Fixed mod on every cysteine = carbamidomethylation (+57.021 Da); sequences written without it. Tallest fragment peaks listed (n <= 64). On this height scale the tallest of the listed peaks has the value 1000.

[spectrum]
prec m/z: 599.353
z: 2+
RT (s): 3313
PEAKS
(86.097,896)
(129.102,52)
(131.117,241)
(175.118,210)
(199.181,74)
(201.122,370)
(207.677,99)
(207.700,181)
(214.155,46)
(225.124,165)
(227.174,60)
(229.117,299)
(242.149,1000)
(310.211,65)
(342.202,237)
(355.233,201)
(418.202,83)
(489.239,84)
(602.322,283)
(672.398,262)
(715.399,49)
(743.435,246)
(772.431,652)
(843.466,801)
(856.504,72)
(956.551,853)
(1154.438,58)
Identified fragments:
mz,ion
175.118,y1 +R
418.202,y4 +GAD
489.239,y5 +A
602.322,y6 +L
715.399,y7 +I
772.431,y8 +G
843.466,y9 +A
956.551,y10 +I
242.149,b2 +LQ
355.233,b3 +I
225.124,b2-NH3
214.155,a2
199.181,int IL-CO
227.174,int IL
86.097,immonium L/I
Shortlist:
1. LQIAGILAGADR, confident, 99%
Modifications: none
Formula: C52H92N16O16
Cleavages seen: 8 of 11
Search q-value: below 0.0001
Protein: Ferredoxin--NAD+ reductase (RAM_02005, A0A9R0U5V2)
Protein's organism: Amycolatopsis mediterranei
Precursor neutral mass: 1196.691 Da

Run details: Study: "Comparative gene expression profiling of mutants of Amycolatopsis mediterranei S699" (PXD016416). Sample source (organism): Amycolatopsis mediterranei S699. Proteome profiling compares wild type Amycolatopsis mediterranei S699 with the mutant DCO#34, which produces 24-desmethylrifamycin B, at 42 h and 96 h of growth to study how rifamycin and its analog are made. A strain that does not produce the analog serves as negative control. Sample details: material: cells. The proteins underwent trypsin digestion. Acquisition instrument: Q Exactive.